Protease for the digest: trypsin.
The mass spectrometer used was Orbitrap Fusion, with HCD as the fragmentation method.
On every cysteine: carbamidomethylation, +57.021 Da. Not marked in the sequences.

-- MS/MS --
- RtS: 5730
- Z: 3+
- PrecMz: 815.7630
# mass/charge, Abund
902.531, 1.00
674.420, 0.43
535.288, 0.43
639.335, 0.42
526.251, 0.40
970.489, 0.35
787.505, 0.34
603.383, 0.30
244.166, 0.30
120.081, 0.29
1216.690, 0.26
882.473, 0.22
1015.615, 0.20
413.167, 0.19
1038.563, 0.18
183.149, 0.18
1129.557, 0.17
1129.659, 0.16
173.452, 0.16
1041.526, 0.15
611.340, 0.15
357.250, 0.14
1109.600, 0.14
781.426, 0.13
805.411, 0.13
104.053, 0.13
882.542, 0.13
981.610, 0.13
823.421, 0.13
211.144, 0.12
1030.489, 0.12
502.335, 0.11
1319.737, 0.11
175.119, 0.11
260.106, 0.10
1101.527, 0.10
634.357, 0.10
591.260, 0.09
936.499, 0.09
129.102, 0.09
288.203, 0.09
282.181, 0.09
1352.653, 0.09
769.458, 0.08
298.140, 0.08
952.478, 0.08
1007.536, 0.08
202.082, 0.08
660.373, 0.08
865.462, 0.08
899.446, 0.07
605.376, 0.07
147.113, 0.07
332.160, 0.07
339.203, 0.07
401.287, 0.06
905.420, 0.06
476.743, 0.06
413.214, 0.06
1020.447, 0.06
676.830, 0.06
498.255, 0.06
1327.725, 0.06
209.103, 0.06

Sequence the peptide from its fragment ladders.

Precursor record: m/z 815.7630 | charge 3+ | neutral mass 2444.267 Da.

y series read C-terminus first; origin at water plus a proton (19.018):
y1 175.119: +156.101 = R
y2 288.203: +113.084 = L/I
y3 401.287: +113.084 = L/I
y4 502.335: +101.048 = T
y5 603.383: +101.048 = T
y6 674.420: +71.037 = A
y7 787.505: +113.085 = L/I
y8 902.531: +115.026 = D
y9 1015.615: +113.084 = L/I
y10 1129.659: +114.044 = N
y11 1216.690: +87.031 = S
Final y -> MH+: 1228.58 = residues not identified by this step

b ions: N-terminus first, starting mass one proton (1.007):
b2 211.144: +210.137 = a gap, perhaps L/I + P
b 526.251: +315.107 = a gap, perhaps E + W
b 639.335: +113.084 = L/I
b 823.421: +184.086 = a gap, perhaps P + S
b 970.489: +147.068 = F
b 1101.527: +131.038 = M

b 1101.527 plus y 1216.690 differs from the neutral mass plus two protons by 128.06 = Q

Partial sequence: <210.137><315.107>L<184.086>FMQSNLDLATTLLR. L is written for L/I.

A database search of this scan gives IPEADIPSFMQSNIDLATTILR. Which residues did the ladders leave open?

210.137: IP, 210.137 by calculation
315.107: EAD, 315.107 by calculation
184.086: PS, 184.085 by calculation
Peptide mass: 2444.262 Da (calculated).

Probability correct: 99%
Fragment assignments: 104.053 = imm(M); 120.081 = imm(F); 175.119 = y1; 183.149 = a2; 202.082 = internal-SN; 211.144 = b2; 260.106 = internal-MQ; 288.203 = y2; 298.140 = internal-PEA; 332.160 = internal-PSF; 401.287 = y3; 413.167 = internal-PEAD; 498.255 = a5; 502.335 = y4; 526.251 = b5; 591.260 = internal-PSFMQ; 603.383 = y5; 611.340 = a6; 639.335 = b6; 674.420 = y6; 787.505 = y7; 805.411 = b8-H2O; 823.421 = b8; 902.531 = y8; 952.478 = b9-H2O; 970.489 = b9; 1015.615 = y9; 1101.527 = b10; 1129.659 = y10; 1216.690 = y11; 1327.725 = y12-NH3